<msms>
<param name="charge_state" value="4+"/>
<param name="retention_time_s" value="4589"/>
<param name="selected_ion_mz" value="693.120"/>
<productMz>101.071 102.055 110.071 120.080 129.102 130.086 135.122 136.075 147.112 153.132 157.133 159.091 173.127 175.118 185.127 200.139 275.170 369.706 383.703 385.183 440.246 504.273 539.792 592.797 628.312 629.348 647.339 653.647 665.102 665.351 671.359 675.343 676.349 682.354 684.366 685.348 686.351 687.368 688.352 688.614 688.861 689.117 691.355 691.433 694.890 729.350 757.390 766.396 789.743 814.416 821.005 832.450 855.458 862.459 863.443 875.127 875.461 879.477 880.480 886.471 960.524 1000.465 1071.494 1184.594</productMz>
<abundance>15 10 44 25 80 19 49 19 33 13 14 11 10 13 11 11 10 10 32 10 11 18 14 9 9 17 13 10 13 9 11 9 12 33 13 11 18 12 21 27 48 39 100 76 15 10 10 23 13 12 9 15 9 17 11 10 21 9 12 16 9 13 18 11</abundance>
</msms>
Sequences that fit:
1) LAKERQEAEEAKEALLQASRDQKK - 0.90
Modifications: none | Theoretical neutral mass: 2768.4781 Da | Explained intensity: 33% | Cleavages seen: 8 of 23 | Protein: Moesin (MSN, P26038) | Position in protein: 389-412 | Species: Homo sapiens | Stretches of unproven order: L1-A2, K3-E7, A8-E10, K12-L16, A18-D21, Q22-K23
Peak labels: 147.11 [y1+], 832.45 [y7+], 960.52 [y8+], 862.46 [y22+++], 185.13 [b2+], 855.46 [b7+], 1184.59 [b10+], 592.80 [b10++], 628.31 [b11++], 789.74 [b21+++], 875.13 [b23+++], 129.10 [y1-H2O+], 130.09 [y1-NH3+], 157.13 [a2+], 688.61 [parent-H2O++++], 688.86 [parent-NH3++++], 101.07 [imm Q], 102.06 [imm E], 689.12 [parent-NH3++++ M+1], 875.46 [b23+++ M+1]

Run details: This one is from Homo sapiens. Q-Exactive Plus LC-MS/MS proteomics of cell lysate; S1-S4 are fractions or sample sets, with 'Neg' and 'Pos' probably denoting set labels. Protein digestion was performed with trypsin. Peptide fragmentation: HCD.